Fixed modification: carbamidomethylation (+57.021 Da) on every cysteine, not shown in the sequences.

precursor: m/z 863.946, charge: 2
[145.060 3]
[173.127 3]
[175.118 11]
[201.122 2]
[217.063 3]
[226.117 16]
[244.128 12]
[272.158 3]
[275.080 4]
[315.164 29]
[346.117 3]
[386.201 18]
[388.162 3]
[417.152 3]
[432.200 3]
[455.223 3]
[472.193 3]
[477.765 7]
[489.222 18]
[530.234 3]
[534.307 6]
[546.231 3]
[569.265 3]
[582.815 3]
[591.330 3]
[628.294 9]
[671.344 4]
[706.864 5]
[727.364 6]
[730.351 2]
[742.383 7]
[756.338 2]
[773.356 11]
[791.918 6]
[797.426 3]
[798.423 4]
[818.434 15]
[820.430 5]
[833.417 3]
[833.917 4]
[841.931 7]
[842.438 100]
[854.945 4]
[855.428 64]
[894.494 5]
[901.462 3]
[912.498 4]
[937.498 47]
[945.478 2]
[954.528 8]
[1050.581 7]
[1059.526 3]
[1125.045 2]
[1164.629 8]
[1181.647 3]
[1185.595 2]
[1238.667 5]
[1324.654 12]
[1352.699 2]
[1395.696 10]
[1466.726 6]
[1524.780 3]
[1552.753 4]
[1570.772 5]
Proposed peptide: [Carbamyl]-TVAACNLPIVRGPCR
P(correct): 99%
From protein: Protein AMBP (AMBP, P02760); Protein's organism: Homo sapiens; Neutral mass: 1725.877 Da; Residues the ladder does not order: P8-R11, P13-C14
Peaks accounted for: parent-NH3(2+) 855.43, y8-NH3 937.50, b3 315.16, y4 489.22, b4 386.20, b2-H2O 226.12, b2 244.13, y11-NH3 1324.65, y1 175.12, b7 773.36, y12-NH3 1395.70, y5-NH3 628.29, y10-NH3 1164.63, y8 954.53, y13(2+) 742.38, y8(2+) 477.77, y9-NH3 1050.58, y14(2+) 791.92, y6-NH3 727.36, y13-NH3 1466.73, y9(2+) 534.31, b11 1238.67, y12(2+) 706.86, parent-H2O(2+) 854.95, y11(2+) 671.34, b14 1552.75, CN internal 275.08, y3 432.20, y10-NH3(2+) 582.82, ACN internal 346.12, y10(2+) 591.33, y4-NH3 472.19, y10 1181.65, b1 145.06, b5 546.23, CNL internal 388.16, AACN internal 417.15, b7-NH3 756.34

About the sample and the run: The sample was prepared from Homo sapiens. Recorded for this sample: material: urine; method: MStern blot, Q Exactive, 75 min gradient, DDA. Enzyme used for proteolysis: trypsin. Fragmentation was carried out by HCD.